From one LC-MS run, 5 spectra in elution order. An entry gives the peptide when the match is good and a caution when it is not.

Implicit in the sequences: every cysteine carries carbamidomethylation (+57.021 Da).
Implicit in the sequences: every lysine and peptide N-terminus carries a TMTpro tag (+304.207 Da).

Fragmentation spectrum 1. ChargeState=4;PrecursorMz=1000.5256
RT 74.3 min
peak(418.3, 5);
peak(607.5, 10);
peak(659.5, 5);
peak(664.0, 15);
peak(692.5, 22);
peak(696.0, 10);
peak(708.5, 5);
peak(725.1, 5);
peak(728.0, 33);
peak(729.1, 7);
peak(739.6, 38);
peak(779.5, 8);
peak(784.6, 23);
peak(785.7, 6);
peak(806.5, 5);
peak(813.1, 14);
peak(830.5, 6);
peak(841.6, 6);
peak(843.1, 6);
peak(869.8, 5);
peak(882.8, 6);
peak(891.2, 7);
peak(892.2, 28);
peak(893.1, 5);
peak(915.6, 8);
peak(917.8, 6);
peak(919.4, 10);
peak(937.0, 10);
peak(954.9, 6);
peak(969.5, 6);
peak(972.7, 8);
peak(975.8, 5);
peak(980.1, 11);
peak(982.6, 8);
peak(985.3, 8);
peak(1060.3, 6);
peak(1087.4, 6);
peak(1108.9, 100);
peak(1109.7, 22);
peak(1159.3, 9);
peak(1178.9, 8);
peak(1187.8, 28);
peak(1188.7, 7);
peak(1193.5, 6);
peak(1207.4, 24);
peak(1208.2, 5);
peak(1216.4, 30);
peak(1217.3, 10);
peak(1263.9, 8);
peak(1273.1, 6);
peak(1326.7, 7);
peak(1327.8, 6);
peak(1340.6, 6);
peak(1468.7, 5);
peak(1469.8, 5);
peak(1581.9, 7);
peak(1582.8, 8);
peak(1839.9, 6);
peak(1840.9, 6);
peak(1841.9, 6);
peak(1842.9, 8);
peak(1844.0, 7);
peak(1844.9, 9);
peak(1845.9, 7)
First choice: FGQAATM[+15.9949]EGIGAIGGTPPAFNRAAPGAEFAPN[+0.9840]KR isolated at M+1
Conf.: very weak
Not ruled out: FGQAATM[+15.9949]EGIGAIGGTPPAFN[+0.9840]RAAPGAEFAPNKR isolated at M+1 (very weak)
Peaks accounted for, taking the likeliest candidate: 607.5 y2, 664.0 b10++, 692.5 b11++, 708.5 b4, 728.0 b12++, 739.6 y18+++, 779.5 b5, 784.6 b13++, 813.1 b14++, 892.2 b16++, 980.1 b18-H2O++, 1060.3 y17++, 1108.9 y18++, 1159.3 y19++, 1178.9 y20-H2O++, 1187.8 y20++, 1207.4 y21-H2O++, 1216.4 y21++, 1326.7 b10, 1327.8 b10 iso1

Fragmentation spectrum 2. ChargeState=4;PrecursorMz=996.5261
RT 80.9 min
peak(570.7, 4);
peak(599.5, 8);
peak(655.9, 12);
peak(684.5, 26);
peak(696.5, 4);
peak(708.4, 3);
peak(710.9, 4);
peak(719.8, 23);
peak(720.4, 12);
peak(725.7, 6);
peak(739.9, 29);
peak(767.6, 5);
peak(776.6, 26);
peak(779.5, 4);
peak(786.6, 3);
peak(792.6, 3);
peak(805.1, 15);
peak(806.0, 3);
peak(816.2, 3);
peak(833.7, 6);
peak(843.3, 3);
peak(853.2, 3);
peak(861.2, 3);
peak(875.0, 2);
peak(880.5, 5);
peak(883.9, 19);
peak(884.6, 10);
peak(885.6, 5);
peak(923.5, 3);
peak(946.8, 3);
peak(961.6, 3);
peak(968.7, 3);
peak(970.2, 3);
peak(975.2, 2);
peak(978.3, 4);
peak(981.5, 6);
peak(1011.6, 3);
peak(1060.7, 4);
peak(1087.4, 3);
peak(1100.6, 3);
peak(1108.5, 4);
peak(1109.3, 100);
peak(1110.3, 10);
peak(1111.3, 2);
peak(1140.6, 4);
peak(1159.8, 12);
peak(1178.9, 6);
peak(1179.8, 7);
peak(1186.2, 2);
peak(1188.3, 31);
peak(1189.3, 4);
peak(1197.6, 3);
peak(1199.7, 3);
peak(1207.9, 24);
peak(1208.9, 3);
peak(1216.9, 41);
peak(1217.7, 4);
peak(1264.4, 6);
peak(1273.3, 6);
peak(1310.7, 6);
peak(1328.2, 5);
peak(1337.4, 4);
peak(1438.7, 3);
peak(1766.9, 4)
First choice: FGQAATMEGIGAIGGTPPAFNRAAPGAEFAPN[+0.9840]KR isolated at M+1
Conf.: moderate
Not ruled out: FGQAATMEGIGAIGGTPPAFN[+0.9840]RAAPGAEFAPNKR isolated at M+1 (very weak)
Peaks accounted for, taking the likeliest candidate: 599.5 b9++, 655.9 b10++, 684.5 b11++, 696.5 y10++, 708.4 b4, 719.8 b12++, 739.9 y18+++, 776.6 b13++, 779.5 b5, 805.1 b14++ or y21-H2O+++, 880.5 b6, 883.9 b16++, 1140.6 b8, 1197.6 b9, 1310.7 b10, 1438.7 b12, 1766.9 b16

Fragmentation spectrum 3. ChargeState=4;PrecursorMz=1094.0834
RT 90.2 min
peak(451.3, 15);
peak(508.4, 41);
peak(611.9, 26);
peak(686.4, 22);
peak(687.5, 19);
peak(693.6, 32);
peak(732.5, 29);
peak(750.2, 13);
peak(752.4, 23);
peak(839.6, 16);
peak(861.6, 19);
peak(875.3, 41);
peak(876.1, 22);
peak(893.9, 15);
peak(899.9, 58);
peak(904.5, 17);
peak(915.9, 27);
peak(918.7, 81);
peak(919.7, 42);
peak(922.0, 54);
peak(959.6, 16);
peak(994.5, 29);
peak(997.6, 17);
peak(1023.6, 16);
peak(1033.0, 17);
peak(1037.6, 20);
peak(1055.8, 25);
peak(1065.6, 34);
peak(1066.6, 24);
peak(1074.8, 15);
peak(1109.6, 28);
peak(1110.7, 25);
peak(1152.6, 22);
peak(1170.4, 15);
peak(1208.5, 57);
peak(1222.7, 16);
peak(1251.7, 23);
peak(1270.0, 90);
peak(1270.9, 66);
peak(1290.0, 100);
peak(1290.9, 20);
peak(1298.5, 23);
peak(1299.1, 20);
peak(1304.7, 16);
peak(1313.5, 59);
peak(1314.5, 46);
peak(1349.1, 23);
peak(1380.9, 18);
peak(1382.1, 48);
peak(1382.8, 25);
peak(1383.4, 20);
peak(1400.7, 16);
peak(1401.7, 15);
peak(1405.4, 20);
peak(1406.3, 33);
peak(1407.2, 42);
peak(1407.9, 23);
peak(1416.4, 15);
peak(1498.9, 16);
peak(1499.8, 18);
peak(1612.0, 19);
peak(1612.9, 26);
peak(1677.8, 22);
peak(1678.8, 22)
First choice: AQLDYVDLYLIHSPMSLKPGEELSPTDEN[+0.9840]GK
Conf.: strong
Peaks accounted for: 451.3 y1, 508.4 y2, 611.9 b8++, 693.6 b9++, 732.5 b4, 752.4 y4, 839.6 y13++, 875.3 b12++, 899.9 b18+++, 918.7 b13++, 994.5 b6, 1023.6 b15-H2O++, 1033.0 b15++, 1055.8 y14++, 1065.6 y7, 1066.6 y7 iso1, 1074.8 b23+++, 1109.6 b7, 1152.6 y8, 1222.7 b8, 1270.0 y18++, 1313.5 y19++, 1349.1 b18++, 1382.1 y20++, 1498.9 b10, 1499.8 b10 iso1, 1677.8 y13, 1678.8 y13 iso1

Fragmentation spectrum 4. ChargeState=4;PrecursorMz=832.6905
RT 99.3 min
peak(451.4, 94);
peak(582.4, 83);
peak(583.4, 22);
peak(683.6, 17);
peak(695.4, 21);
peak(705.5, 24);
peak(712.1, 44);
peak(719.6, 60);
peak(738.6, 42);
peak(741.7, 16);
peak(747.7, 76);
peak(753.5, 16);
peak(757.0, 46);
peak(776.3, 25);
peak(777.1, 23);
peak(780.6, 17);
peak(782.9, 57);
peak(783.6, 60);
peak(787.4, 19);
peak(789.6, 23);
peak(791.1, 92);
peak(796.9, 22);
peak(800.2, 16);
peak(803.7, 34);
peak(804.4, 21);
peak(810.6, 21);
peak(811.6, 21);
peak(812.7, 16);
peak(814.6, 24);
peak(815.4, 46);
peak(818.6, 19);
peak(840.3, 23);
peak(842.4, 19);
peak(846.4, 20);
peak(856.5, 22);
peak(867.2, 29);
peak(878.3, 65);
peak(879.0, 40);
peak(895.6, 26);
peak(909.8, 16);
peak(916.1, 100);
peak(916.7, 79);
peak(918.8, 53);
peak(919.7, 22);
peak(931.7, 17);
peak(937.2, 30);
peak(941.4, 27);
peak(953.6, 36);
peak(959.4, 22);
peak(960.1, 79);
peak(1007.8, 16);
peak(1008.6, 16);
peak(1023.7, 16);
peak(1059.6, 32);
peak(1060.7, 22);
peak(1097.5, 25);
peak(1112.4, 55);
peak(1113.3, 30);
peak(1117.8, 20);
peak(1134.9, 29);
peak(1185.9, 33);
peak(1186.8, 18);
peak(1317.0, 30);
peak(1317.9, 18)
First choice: NLLDIDAPVTVCGDIHGQFFDLMK isolated at M+1
Conf.: weak
Not ruled out: N[+0.9840]LLDIDAPVTVCGDIHGQFFDLMK (very weak); NLLDIDAPVTVCGDIHGQ[+0.9840]FFDLMK (very weak)
Peaks accounted for, taking the likeliest candidate: 451.4 y1, 582.4 y2, 583.4 y2 iso1, 695.4 y3, 757.0 y17+++, 780.6 y18+++, 810.6 y4, 1059.6 b7, 1060.7 b7 iso1, 1112.4 b18++, 1134.9 y17++, 1185.9 b19++, 1317.0 b21++

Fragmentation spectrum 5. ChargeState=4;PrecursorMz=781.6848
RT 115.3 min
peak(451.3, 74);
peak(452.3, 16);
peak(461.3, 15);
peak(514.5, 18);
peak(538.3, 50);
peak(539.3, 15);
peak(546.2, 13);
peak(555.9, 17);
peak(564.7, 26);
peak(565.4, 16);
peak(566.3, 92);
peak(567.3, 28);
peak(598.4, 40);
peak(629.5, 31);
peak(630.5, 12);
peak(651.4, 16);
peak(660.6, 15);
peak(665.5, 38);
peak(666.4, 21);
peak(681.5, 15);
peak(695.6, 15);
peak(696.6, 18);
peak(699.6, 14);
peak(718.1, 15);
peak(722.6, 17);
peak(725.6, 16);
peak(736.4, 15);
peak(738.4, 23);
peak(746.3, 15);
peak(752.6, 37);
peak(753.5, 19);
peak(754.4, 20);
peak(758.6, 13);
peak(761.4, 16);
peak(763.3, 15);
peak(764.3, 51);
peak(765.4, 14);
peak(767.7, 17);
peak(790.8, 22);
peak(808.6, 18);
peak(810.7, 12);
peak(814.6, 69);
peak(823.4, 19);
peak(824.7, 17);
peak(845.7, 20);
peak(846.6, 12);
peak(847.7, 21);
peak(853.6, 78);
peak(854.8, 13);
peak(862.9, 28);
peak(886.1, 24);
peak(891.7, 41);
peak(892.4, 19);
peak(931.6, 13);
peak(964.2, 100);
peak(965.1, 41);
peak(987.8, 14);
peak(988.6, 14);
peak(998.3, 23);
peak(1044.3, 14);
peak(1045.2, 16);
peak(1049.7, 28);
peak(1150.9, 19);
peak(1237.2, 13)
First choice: GVPQIEVTFDIDAN[+0.9840]GILNVSAVDK
Conf.: moderate
Peaks accounted for: 451.3 y1, 452.3 y1 iso1, 461.3 b2, 566.3 y2, 567.3 y2 iso1, 660.6 y10++, 665.5 y3, 666.4 y3 iso1, 718.1 y11++, 736.4 y4, 823.4 y5, 845.7 b13++, 931.6 b15++

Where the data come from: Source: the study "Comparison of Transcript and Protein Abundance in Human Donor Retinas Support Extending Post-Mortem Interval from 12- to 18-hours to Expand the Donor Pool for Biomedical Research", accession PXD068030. The biological material was derived from Homo sapiens. Experimental condition: material: retina (macular punch inferior to fovea); mixed in multiplex: post-mortem interval 12 h and 18 h, 7 donors; fraction: high pH fraction 30% acetonitrile. Proteolysis was carried out with trypsin. How were the spectra acquired? On Orbitrap Eclipse, using CID. Low-resolution MS/MS; allow 0.5 m/z on fragment masses.